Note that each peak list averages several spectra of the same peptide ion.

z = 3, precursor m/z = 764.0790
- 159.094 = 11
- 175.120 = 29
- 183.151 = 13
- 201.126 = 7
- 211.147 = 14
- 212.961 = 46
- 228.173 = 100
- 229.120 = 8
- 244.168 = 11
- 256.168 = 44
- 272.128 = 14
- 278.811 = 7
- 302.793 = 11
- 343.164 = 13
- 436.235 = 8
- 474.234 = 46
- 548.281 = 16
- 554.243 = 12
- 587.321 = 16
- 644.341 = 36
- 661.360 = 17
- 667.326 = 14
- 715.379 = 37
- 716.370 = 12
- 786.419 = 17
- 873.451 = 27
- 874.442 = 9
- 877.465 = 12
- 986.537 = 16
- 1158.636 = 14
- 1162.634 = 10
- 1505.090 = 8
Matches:
- (cam)-VVPLPGPC(cam)AAITALSAAGLPSDR (99%)
Mods: carbamidomethylation on the N-terminus and carbamidomethylation on C8; Molecular formula: C100H168N28O31S; Calculated monoisotopic mass: 2289.2151 Da; Matched intensity: 68%; Order taken from the database: V1-V2, P3-C8, A9-A13, P20-D22
Interpreted peaks: 175.120 -> y1+, 474.234 -> y4+, 587.321 -> y5+, 644.341 -> y6+, 715.379 -> y7+, 786.419 -> y8+, 873.451 -> y9+, 986.537 -> y10+, 256.168 -> b2+, 877.465 -> b8+, 228.173 -> a2+, 183.151 -> internal-PL-CO, 201.126 -> internal-LS, 211.147 -> internal-PL, 554.243 -> internal-PGPC(cam)AA, 716.370 -> y7+ 13C, 874.442 -> y9+ 13C

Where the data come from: Organism(s): Escherichia coli. Note that fragmentation was by HCD.